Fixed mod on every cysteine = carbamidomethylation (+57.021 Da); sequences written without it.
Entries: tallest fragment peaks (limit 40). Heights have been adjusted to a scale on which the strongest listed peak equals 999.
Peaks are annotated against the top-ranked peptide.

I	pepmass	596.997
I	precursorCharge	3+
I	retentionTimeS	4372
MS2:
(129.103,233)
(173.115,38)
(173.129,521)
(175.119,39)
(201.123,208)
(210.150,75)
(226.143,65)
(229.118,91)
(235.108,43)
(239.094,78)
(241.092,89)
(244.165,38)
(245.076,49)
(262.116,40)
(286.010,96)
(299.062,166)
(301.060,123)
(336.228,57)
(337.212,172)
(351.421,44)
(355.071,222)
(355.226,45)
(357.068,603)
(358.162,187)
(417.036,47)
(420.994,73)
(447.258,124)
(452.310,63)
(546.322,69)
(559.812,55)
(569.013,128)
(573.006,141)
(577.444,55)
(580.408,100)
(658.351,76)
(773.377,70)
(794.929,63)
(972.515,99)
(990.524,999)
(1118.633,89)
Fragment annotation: 447.258 (y5) | 546.322 (y6) | 990.524 (y10) | 1118.633 (y11) | 559.812 (y11^2) | 794.929 (y15^2) | 201.123 (b2) | 129.103 (y1-H2O) | 972.515 (y10-H2O) | 173.129 (a2) | 358.162 (int(LDE))
Match: SLLDELKPEFAVGATAK (high)
Modifications: none | Molecular formula: C81H133N19O26 | Intensity explained: 47% | Bonds covered: 5 of 16 | Observed mass: 1787.969 Da | Order not fixed by the main ion series: S1-L2, L3-L6, P8-A11, G13-K17

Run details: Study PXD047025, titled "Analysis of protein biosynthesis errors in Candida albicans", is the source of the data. The sample was taken from Candida albicans. The sample: strain: T0; genotype: wild type; material: cells; medium: YPD; time: exponential phase (OD 1.0-1.5). Proteolysis: trypsin. Which instrument? Q Exactive.